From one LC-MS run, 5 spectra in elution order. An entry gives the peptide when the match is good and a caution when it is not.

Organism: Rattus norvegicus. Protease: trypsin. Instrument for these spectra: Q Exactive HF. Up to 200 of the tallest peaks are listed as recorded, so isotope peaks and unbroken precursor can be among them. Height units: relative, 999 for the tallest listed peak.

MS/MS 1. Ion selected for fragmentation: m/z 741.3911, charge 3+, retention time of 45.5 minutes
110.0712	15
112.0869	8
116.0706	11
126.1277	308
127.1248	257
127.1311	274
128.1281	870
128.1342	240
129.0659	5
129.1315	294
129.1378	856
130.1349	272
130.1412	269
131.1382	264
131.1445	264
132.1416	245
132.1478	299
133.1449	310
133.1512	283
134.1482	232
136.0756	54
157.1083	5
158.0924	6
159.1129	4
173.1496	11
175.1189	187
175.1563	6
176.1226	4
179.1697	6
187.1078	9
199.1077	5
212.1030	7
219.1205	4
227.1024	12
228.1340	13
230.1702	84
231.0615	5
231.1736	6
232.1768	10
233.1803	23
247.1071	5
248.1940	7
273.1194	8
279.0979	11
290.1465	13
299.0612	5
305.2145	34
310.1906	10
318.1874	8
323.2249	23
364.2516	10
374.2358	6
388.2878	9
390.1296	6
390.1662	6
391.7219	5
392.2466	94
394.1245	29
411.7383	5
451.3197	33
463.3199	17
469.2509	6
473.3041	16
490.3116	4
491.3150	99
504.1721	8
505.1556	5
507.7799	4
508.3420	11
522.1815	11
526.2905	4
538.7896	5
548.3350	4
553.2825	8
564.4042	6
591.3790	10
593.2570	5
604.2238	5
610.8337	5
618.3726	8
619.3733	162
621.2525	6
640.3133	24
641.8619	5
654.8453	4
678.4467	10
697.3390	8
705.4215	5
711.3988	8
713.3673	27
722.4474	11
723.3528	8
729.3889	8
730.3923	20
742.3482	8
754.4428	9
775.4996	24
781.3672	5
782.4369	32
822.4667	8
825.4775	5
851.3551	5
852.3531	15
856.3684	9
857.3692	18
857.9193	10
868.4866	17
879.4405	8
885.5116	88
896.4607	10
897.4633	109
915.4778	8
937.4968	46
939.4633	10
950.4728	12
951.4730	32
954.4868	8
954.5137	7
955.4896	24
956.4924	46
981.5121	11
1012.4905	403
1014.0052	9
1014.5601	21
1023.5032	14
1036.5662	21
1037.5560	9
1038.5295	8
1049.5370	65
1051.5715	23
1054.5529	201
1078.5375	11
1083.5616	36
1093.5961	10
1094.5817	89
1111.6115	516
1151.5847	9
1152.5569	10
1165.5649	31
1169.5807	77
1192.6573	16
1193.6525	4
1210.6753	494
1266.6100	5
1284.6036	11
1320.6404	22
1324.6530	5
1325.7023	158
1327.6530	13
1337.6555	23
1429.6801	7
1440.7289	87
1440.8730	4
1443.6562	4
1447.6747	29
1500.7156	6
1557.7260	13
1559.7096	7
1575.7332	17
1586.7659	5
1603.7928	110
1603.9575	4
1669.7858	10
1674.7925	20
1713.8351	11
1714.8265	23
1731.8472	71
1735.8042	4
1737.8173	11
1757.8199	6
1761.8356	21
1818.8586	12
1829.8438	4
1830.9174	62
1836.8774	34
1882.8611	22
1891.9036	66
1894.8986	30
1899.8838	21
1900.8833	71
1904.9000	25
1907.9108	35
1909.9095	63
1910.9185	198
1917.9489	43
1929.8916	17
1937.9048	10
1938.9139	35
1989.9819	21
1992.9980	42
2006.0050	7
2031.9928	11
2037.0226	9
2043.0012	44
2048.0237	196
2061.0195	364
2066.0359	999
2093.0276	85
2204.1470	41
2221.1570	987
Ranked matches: {"[+304.2071]-SVQYDDVPEYK[+304.2071]DR": "high, 99%"}
Backbone bonds with an ion: 12 of 12
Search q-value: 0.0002
Observed mass: 2221.151 Da
Fragment matches: 112.0869 immonium R-NH3, 126.1277 reporter ion, 127.1248 reporter ion, 127.1311 reporter ion, 128.1281 reporter ion, 128.1342 reporter ion, 129.1315 reporter ion, 129.1378 reporter ion, 130.1349 reporter ion, 130.1412 reporter ion, 131.1382 reporter ion, 131.1445 reporter ion, 132.1416 reporter ion, 132.1478 reporter ion, 133.1449 reporter ion, 133.1512 reporter ion, 134.1482 reporter ion, 136.0756 immonium Y, 157.1083 y1-H2O, 158.0924 y1-NH3, 175.1189 y1, 176.1226 y1 13C, 199.1077 internal PE-CO, 227.1024 internal PE, 228.1340 internal VQ, 231.0615 internal DD, 273.1194 y2-NH3, 279.0979 internal YD, 290.1465 y2, 305.2145 cleaved tag, 364.2516 a1, 390.1662 internal PEY, 392.2466 b1, 394.1245 internal YDD, 463.3199 a2, 473.3041 b2-H2O, 491.3150 b2, 507.7799 y5(2+), 522.1815 internal QYDD, 548.3350 internal K[+304.2071]D, 591.3790 a3, 619.3733 b3, 654.8453 y8-NH3(2+), 705.4215 y3-NH3, 711.3988 internal YK[+304.2071]D, 722.4474 y3, 754.4428 a4, 782.4369 b4, 822.4667 internal PEYK[+304.2071], 857.9193 y11-NH3(2+), 868.4866 y4-NH3, 885.5116 y4, 897.4633 b5, 937.4968 internal PEYK[+304.2071]D, 1012.4905 b6, 1014.5601 y5, 1093.5961 y6-H2O, 1094.5817 y6-NH3, 1111.6115 y6, 1192.6573 y7-H2O, 1193.6525 y7-H2O 13C, 1210.6753 y7, 1325.7023 y8, 1337.6555 b9, 1440.7289 y9, 1500.7156 b10, 1586.7659 y10-NH3, 1603.7928 y10, 1713.8351 y11-H2O, 1714.8265 y11-NH3, 1731.8472 y11, 1830.9174 y12

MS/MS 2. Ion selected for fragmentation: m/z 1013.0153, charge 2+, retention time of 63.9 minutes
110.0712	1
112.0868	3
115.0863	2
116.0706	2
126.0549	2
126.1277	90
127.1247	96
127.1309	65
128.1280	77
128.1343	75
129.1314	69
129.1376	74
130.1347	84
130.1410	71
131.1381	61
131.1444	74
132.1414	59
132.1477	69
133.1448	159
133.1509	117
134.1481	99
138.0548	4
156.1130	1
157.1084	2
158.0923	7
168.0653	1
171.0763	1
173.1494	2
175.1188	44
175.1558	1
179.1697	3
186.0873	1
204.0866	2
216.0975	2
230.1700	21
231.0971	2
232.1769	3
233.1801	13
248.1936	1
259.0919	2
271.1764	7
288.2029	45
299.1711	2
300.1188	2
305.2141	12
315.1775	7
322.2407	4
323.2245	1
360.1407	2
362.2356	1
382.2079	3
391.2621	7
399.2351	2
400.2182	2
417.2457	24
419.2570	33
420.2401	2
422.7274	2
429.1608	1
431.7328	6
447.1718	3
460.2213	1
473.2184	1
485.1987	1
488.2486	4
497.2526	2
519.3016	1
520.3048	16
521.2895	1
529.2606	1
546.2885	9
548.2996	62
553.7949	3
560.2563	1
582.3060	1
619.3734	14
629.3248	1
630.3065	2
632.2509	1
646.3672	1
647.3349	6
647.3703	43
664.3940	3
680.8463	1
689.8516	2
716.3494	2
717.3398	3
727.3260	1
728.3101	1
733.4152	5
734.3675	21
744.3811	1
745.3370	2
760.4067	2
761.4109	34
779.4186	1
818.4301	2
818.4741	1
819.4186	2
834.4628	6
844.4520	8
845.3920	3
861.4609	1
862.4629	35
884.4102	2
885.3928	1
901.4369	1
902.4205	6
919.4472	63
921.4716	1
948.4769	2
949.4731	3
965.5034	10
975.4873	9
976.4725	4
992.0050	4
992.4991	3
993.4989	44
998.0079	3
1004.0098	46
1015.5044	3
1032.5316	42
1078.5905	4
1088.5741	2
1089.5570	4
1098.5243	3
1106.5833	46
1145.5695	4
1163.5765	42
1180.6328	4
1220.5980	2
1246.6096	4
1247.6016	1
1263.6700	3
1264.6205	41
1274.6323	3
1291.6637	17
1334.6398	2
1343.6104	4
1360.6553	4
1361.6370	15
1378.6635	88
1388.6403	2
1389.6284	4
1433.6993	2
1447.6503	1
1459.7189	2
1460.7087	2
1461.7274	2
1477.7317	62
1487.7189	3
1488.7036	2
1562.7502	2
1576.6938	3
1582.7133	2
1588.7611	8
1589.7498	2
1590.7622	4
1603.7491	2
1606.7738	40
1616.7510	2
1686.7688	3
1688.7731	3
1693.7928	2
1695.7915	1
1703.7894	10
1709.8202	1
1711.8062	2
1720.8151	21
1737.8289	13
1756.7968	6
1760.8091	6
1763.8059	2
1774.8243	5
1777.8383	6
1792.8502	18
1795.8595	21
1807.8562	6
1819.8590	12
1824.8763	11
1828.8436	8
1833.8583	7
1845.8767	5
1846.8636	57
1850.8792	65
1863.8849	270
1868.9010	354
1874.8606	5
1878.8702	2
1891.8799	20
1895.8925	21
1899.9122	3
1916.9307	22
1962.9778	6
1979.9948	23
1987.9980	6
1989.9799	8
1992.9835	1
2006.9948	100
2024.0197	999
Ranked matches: {"[+304.2071]-NEVNTMLGQSTEELR": "high, 99%"}
Backbone bonds with an ion: 13 of 14
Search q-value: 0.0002
Observed mass: 2024.016 Da
Fragment matches: 112.0868 immonium R-NH3, 126.1277 reporter ion, 127.1247 reporter ion, 127.1309 reporter ion, 128.1280 reporter ion, 128.1343 reporter ion, 129.1314 reporter ion, 129.1376 reporter ion, 130.1347 reporter ion, 130.1410 reporter ion, 131.1381 reporter ion, 131.1444 reporter ion, 132.1414 reporter ion, 132.1477 reporter ion, 133.1448 reporter ion, 133.1509 reporter ion, 134.1481 reporter ion, 157.1084 y1-H2O, 158.0923 y1-NH3, 175.1188 y1, 271.1764 y2-NH3, 288.2029 y2, 299.1711 internal LGQ, 305.2141 cleaved tag, 360.1407 internal TEE, 391.2621 a1, 399.2351 y3-H2O, 400.2182 y3-NH3, 417.2457 y3, 419.2570 b1, 447.1718 internal STEE, 460.2213 internal NTML, 520.3048 a2, 529.2606 y4-NH3, 546.2885 y4, 548.2996 b2, 619.3734 a3, 629.3248 y5-H2O, 630.3065 y5-NH3, 647.3349 y5, 647.3703 b3, 717.3398 y6-NH3, 733.4152 a4, 734.3675 y6, 744.3811 b4-NH3, 761.4109 b4, 834.4628 a5, 844.4520 b5-H2O, 845.3920 y7-NH3, 862.4629 b5, 901.4369 y8-H2O, 902.4205 y8-NH3, 919.4472 y8, 965.5034 a6, 975.4873 b6-H2O, 976.4725 b6-NH3, 993.4989 b6, 1004.0098 parent-H2O(2+), 1015.5044 y9-NH3, 1032.5316 y9, 1078.5905 a7, 1088.5741 b7-H2O, 1089.5570 b7-NH3, 1106.5833 b7, 1145.5695 y10-H2O, 1163.5765 y10, 1246.6096 y11-H2O, 1263.6700 a9, 1264.6205 y11, 1274.6323 b9-NH3, 1291.6637 b9, 1360.6553 y12-H2O, 1361.6370 y12-NH3, 1378.6635 y12, 1459.7189 y13-H2O, 1460.7087 y13-NH3, 1461.7274 b11-H2O, 1477.7317 y13, 1588.7611 y14-H2O, 1590.7622 b12-H2O, 1606.7738 y14, 1720.8151 b13-NH3, 1737.8289 b13

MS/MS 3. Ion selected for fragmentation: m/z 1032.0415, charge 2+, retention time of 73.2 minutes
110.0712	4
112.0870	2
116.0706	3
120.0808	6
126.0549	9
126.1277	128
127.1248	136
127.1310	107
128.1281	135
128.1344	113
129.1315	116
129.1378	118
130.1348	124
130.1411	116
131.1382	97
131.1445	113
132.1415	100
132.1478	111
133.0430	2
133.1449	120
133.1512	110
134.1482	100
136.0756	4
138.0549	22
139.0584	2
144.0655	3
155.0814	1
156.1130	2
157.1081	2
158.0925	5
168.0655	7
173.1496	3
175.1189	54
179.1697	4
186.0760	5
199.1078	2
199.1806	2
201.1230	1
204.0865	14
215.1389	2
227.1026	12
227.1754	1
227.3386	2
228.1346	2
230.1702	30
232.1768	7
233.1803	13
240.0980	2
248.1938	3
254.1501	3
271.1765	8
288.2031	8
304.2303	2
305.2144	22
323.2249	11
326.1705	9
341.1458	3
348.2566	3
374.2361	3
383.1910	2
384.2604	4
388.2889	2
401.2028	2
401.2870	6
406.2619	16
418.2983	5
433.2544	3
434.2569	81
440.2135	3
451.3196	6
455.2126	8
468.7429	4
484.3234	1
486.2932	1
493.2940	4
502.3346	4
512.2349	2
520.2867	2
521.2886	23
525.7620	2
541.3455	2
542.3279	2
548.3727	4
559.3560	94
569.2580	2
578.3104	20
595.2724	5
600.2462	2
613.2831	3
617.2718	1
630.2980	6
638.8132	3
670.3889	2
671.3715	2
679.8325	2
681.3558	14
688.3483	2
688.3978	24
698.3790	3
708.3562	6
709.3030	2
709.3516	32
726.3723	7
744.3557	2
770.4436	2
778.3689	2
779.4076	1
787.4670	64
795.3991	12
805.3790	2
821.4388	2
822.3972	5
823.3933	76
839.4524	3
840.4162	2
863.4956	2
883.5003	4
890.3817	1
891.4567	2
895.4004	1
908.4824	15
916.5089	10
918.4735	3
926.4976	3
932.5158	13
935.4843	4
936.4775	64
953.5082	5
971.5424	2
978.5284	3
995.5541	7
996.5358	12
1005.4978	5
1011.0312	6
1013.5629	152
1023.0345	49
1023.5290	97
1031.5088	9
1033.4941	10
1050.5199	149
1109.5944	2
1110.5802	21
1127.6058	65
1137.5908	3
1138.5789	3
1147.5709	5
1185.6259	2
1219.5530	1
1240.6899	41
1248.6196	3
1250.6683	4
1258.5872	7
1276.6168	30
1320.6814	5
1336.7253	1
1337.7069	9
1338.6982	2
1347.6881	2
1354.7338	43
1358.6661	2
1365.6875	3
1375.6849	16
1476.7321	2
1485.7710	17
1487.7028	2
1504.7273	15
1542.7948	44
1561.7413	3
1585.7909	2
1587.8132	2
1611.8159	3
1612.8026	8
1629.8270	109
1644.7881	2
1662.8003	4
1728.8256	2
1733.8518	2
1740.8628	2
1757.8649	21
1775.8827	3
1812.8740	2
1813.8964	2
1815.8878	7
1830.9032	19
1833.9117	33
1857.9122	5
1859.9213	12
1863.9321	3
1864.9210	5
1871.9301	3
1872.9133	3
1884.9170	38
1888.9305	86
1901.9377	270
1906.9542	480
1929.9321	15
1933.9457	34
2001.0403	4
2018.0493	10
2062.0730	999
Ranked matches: {"[+304.2071]-ESGMNLNPEVEGTLIR": "high, 99%"}
Backbone bonds with an ion: 15 of 15
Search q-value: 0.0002
Observed mass: 2062.068 Da
Fragment matches: 112.0870 immonium R-NH3, 126.1277 reporter ion, 127.1248 reporter ion, 127.1310 reporter ion, 128.1281 reporter ion, 128.1344 reporter ion, 129.1315 reporter ion, 129.1378 reporter ion, 130.1348 reporter ion, 130.1411 reporter ion, 131.1382 reporter ion, 131.1445 reporter ion, 132.1415 reporter ion, 132.1478 reporter ion, 133.1449 reporter ion, 133.1512 reporter ion, 134.1482 reporter ion, 157.1081 y1-H2O, 158.0925 y1-NH3, 175.1189 y1, 199.1078 internal PE-CO, 199.1806 internal LI-CO, 215.1389 internal TL, 227.1026 internal PE, 227.1754 internal LI, 228.1346 internal NL, 271.1765 y2-NH3, 288.2031 y2, 305.2144 cleaved tag, 326.1705 internal PEV, 341.1458 internal NPE, 384.2604 y3-NH3, 401.2028 internal EGTL, 401.2870 y3, 406.2619 a1, 434.2569 b1, 440.2135 internal NPEV, 455.2126 internal PEVE, 484.3234 y4-H2O, 493.2940 a2, 502.3346 y4, 512.2349 internal PEVEG, 521.2886 b2, 541.3455 y5-H2O, 542.3279 y5-NH3, 559.3560 y5, 578.3104 b3, 613.2831 internal PEVEGT, 670.3889 y6-H2O, 671.3715 y6-NH3, 681.3558 a4, 688.3978 y6, 709.3516 b4, 770.4436 y7-NH3, 787.4670 y7, 795.3991 a5, 805.3790 b5-H2O, 823.3933 b5, 908.4824 a6, 916.5089 y8, 918.4735 b6-H2O, 936.4775 b6, 995.5541 y9-H2O, 996.5358 y9-NH3, 1013.5629 y9, 1023.0345 parent-H2O(2+), 1023.5290 parent-NH3(2+), 1050.5199 b7, 1109.5944 y10-H2O, 1110.5802 y10-NH3, 1127.6058 y10, 1147.5709 b8, 1240.6899 y11, 1248.6196 a9, 1276.6168 b9, 1336.7253 y12-H2O, 1337.7069 y12-NH3, 1347.6881 a10, 1354.7338 y12, 1358.6661 b10-NH3, 1375.6849 b10, 1476.7321 a11, 1485.7710 y13, 1487.7028 b11-NH3, 1504.7273 b11, 1542.7948 y14, 1561.7413 b12, 1611.8159 y15-H2O, 1612.8026 y15-NH3, 1629.8270 y15, 1644.7881 b13-H2O, 1662.8003 b13, 1757.8649 b14-H2O, 1775.8827 b14, 1871.9301 b15-NH3

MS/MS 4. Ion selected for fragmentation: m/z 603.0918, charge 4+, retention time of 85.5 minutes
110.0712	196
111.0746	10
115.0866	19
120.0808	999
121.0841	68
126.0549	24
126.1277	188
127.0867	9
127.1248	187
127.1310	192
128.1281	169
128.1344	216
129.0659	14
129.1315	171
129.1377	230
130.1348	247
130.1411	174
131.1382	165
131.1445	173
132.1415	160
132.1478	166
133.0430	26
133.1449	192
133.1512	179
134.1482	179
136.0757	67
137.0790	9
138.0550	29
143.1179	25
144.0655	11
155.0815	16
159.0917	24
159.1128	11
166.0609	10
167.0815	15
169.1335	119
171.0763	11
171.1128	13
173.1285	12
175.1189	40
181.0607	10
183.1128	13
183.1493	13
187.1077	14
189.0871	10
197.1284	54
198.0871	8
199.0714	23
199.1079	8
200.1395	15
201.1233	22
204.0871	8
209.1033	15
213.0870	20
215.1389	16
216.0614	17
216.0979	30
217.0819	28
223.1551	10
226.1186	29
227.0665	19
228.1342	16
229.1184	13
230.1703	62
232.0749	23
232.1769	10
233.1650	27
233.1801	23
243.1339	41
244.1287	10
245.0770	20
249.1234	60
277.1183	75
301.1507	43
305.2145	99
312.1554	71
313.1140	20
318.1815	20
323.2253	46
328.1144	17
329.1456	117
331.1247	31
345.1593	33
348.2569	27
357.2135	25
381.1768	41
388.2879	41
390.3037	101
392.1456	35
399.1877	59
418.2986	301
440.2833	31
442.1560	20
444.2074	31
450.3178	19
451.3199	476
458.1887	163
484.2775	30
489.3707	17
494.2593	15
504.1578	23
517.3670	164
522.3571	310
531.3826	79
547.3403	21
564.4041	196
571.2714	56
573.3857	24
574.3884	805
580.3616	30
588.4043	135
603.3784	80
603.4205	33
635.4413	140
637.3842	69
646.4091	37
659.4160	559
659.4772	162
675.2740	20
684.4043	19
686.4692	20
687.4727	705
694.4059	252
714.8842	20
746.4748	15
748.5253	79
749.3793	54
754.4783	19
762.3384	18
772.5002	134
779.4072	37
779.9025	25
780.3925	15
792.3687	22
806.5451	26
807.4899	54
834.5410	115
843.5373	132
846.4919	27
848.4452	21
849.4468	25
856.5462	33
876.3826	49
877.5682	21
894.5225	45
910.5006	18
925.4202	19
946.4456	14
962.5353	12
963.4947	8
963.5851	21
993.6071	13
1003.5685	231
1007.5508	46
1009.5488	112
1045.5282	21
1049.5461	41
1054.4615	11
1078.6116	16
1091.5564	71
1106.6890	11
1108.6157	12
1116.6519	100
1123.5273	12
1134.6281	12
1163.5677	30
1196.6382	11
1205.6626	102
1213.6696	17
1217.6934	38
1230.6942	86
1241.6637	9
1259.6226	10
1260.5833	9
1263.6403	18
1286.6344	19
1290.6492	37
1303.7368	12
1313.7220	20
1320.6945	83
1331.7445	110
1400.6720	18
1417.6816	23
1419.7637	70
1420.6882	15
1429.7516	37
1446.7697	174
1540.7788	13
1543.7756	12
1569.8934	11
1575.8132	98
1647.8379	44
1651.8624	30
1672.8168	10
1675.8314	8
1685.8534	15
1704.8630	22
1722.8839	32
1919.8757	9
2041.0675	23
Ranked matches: {"[+304.2071]-ILDSVGIEAEDERLNK[+304.2071]": "low, 50%"}
Observed mass: 2408.338 Da
Fragment matches: 126.1277 reporter ion, 127.1248 reporter ion, 127.1310 reporter ion, 128.1281 reporter ion, 128.1344 reporter ion, 129.1315 reporter ion, 129.1377 reporter ion, 130.1348 reporter ion, 130.1411 reporter ion, 131.1382 reporter ion, 131.1445 reporter ion, 132.1415 reporter ion, 132.1478 reporter ion, 133.1449 reporter ion, 133.1512 reporter ion, 134.1482 reporter ion, 305.2145 cleaved tag, 390.3037 a1, 418.2986 b1, 451.3199 y1, 531.3826 b2, 646.4091 b3, 834.5410 y4, 963.5851 y5, 1078.6116 y6, 1303.7368 a10, 1313.7220 b10-H2O, 1331.7445 b10, 1446.7697 b11, 1575.8132 b12

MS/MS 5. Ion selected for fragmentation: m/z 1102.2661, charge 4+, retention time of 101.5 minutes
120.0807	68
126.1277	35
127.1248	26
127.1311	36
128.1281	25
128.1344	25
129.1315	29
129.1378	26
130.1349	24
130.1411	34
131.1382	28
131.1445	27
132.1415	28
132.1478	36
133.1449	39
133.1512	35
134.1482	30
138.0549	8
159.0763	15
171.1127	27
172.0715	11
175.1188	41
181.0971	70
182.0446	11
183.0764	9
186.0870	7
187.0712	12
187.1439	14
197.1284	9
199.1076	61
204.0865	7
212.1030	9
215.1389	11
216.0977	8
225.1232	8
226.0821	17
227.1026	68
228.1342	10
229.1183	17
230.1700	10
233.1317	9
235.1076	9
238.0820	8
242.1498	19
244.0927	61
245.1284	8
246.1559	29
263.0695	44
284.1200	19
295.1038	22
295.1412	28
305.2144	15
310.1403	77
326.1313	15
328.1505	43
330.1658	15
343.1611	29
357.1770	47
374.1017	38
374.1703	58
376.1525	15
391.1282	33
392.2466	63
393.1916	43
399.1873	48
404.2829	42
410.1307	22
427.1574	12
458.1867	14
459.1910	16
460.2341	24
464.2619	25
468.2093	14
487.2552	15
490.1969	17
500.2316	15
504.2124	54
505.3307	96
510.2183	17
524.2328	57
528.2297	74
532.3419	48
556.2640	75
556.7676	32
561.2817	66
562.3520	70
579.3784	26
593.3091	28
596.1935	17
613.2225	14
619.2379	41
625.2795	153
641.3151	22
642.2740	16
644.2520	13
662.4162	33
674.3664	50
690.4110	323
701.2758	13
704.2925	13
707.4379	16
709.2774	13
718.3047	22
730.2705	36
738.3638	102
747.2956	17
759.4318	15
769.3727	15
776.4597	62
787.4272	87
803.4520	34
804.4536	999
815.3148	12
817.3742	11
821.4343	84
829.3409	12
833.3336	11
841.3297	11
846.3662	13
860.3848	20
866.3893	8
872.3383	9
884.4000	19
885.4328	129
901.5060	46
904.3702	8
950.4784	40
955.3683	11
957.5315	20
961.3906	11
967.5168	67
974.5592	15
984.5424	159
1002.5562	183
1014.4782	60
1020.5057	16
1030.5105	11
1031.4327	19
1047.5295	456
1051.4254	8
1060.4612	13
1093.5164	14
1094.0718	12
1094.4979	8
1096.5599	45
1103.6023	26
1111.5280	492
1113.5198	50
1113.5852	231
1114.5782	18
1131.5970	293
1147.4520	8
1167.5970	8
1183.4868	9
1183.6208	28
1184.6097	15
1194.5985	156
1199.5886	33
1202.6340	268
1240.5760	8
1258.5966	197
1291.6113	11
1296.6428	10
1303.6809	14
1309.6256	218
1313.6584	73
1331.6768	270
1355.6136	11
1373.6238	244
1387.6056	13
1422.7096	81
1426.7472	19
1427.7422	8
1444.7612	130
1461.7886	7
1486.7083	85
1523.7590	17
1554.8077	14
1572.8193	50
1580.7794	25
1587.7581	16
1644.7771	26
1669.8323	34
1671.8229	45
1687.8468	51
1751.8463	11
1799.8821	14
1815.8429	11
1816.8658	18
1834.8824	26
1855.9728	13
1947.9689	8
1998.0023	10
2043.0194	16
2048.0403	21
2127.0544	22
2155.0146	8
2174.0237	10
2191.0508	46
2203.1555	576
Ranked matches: {"[+304.2071]-SLGQNPTEAELQDM[+15.9949]INEVDADGNGTIDFPEFLTMM[+15.9949]AR": "fairly high, 95%"}
Backbone bonds with an ion: 31 of 36
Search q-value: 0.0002
Observed mass: 4405.035 Da
Fragment matches: 120.0807 immonium F, 126.1277 reporter ion, 127.1248 reporter ion, 127.1311 reporter ion, 128.1281 reporter ion, 128.1344 reporter ion, 129.1315 reporter ion, 129.1378 reporter ion, 130.1349 reporter ion, 130.1411 reporter ion, 131.1382 reporter ion, 131.1445 reporter ion, 132.1415 reporter ion, 132.1478 reporter ion, 133.1449 reporter ion, 133.1512 reporter ion, 134.1482 reporter ion, 159.0763 internal GT, 171.1127 internal LG, 172.0715 internal GN, 175.1188 y1, 181.0971 internal PT-H2O, 186.0870 internal GQ, 187.0712 internal DA, 187.1439 internal TI-CO, 197.1284 internal TI-H2O, 199.1076 internal PT, 212.1030 internal NP, 215.1389 internal TI, 216.0977 internal QD-CO, 227.1026 internal PE, 228.1342 internal IN, 229.1183 internal EV, 242.1498 internal LQ, 244.0927 internal QD, 245.1284 internal FP, 246.1559 y2, 263.0695 internal DM[+15.9949], 305.2144 cleaved tag, 310.1403 internal PTE-H2O, 328.1505 internal PTE, 330.1658 internal TID, 343.1611 internal NEV, 357.1770 internal LQD, 374.1703 internal FPE, 376.1525 internal DM[+15.9949]I, 391.1282 internal QDM[+15.9949], 392.2466 b1, 393.1916 y3, 399.1873 internal PTEA, 458.1867 internal NEVD, 460.2341 y4-CH4SO, 487.2552 internal PEFL, 490.1969 internal DM[+15.9949]IN, 504.2124 internal LQDM[+15.9949], 505.3307 b2, 524.2328 y4, 528.2297 internal PTEAE, 556.2640 y9(2+), 556.7676 y9(2+) 13C, 561.2817 y5-CH4SO, 562.3520 b3, 625.2795 y5, 641.3151 internal PTEAEL, 662.4162 a4, 674.3664 y6-CH4SO, 690.4110 b4, 738.3638 y6, 776.4597 a5, 787.4272 b5-NH3, 804.4536 b5, 821.4343 y7-CH4SO, 885.4328 y7, 901.5060 b6, 950.4784 y8-CH4SO, 974.5592 a7, 984.5424 b7-H2O, 1002.5562 b7, 1014.4782 y8, 1047.5295 y9-CH4SO, 1093.5164 y9-H2O, 1094.4979 y9-NH3, 1103.6023 a8, 1111.5280 y9, 1113.5852 b8-H2O, 1131.5970 b8, 1194.5985 y10-CH4SO, 1202.6340 b9, 1240.5760 y10-H2O, 1258.5966 y10, 1303.6809 a10, 1309.6256 y11-CH4SO, 1313.6584 b10-H2O, 1331.6768 b10, 1355.6136 y11-H2O, 1373.6238 y11, 1422.7096 y12-CH4SO, 1426.7472 b11-H2O, 1427.7422 b11-H2O 13C, 1444.7612 b11, 1486.7083 y12, 1523.7590 y13-CH4SO, 1554.8077 b12-H2O, 1572.8193 b12, 1580.7794 y14-CH4SO, 1587.7581 y13, 1644.7771 y14, 1669.8323 b13-H2O, 1687.8468 b13, 1751.8463 y16-CH4SO, 1815.8429 y16, 1816.8658 b14-H2O, 1834.8824 b14, 1947.9689 b15, 1998.0023 b16-CH4SO, 2127.0544 b17-CH4SO, 2174.0237 b17-NH3, 2191.0508 b17